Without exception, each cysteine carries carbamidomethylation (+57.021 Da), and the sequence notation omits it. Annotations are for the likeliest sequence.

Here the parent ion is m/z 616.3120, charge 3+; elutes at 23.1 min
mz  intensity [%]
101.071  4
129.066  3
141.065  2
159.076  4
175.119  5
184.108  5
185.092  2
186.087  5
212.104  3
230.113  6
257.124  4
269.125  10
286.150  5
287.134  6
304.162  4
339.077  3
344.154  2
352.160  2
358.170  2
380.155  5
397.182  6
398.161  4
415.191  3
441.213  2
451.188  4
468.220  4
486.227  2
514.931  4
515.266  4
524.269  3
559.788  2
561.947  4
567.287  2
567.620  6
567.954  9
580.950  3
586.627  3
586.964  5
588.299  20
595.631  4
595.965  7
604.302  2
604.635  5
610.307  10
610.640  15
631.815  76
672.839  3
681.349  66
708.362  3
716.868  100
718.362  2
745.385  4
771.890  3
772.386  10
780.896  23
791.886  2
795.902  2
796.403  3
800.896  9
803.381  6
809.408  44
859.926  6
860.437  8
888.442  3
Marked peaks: a(1) (101.07) | int GA (129.07) | int TG-H2O (141.07) | int TG (159.08) | y(1) (175.12) | int GQ (186.09) | b(2)-H2O (212.10) | b(2) (230.11) | int GQA (257.12) | b(3)-H2O (269.13) | y(2)-H2O (286.15) | b(3) (287.13) | y(2) (304.16) | int SGAQ (344.15) | int TGQA (358.17) | b(4)-H2O (397.18) | b(4) (415.19) | b(5)-H2O (468.22) | b(5) (486.23) | y(8)-H2O 2+ (515.27) | y(8) 2+ (524.27) | y(9) 2+ (559.79) | b(6)-H2O (567.29) | y(10) 2+ (588.30) | parent-H2O 3+ (610.31) | parent-NH3 3+ (610.64) | y(11) 2+ (631.82) | y(12)-NH3 2+ (672.84) | y(12) 2+ (681.35) | y(13) 2+ (716.87) | y(14)-H2O 2+ (771.89) | b(15) 2+ (772.39) | y(14) 2+ (780.90) | y(15)-NH3 2+ (800.90) | y(6)-NH3 (803.38) | y(15) 2+ (809.41) | y(16) 2+ (859.93) | y(16) 2+ isotope (860.44)
Call: QTGQAVSGAQVSSWRER
Confidence: 0.99
Other possibilities: none
Mods: none | Elemental formula: C76H123N27O27 | Calculated monoisotopic mass: 1845.9082 Da | Share of listed intensity explained: 83% | Backbone bonds with an ion: 11 of 16 | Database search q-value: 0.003 | Observed mass: 1845.914 Da | Peptide ends: one end was not made by the enzyme | Order taken from the database: Q10-R15

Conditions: Experimental condition: run type: standard; material: synthetic tryptic peptide pool. Spectra from Orbitrap Fusion ETD, fragmentation method HCD. Sample: chemically synthesised peptides.